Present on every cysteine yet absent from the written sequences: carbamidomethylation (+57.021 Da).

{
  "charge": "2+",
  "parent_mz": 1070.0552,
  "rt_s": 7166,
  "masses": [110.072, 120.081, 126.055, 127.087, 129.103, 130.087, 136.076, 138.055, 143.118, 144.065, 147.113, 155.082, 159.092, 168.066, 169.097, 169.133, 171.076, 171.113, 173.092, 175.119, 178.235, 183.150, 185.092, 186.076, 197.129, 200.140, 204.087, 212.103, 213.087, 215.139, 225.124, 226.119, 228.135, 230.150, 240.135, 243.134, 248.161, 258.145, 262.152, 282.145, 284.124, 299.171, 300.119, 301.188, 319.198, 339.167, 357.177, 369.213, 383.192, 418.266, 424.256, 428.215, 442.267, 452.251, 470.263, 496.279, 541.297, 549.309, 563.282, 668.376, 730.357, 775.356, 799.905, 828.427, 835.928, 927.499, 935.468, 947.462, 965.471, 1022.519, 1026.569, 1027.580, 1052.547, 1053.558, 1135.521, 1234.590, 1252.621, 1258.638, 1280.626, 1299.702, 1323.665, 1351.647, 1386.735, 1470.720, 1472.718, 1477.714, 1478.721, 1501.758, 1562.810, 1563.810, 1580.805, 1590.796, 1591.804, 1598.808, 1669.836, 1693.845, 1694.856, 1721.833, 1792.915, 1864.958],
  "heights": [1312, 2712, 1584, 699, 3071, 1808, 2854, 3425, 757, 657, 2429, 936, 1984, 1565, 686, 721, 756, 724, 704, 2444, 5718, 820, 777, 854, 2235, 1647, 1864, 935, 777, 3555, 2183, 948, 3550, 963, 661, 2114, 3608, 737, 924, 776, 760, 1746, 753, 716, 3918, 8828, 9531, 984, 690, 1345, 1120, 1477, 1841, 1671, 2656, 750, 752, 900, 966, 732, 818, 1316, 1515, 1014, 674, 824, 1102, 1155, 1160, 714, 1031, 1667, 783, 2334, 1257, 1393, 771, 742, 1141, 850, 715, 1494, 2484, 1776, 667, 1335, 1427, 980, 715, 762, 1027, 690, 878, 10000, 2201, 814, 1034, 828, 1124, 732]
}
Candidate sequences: not identified
Observed mass: 2138.096 Da

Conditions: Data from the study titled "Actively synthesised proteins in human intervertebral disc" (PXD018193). The sample derives from Homo sapiens. Sample details: material: nucleus pulposus; treatment: ex vivo explant culture with heavy arginine and lysine in hypoxia (1% oxygen); time: 7 days; medium: arginine- and lysine-free alpha-MEM with 10% dialysed FBS, Arg6 and Lys4. Proteins were cut into peptides with trypsin. Instrument used: Orbitrap Fusion Lumos. Fragmentation used: HCD.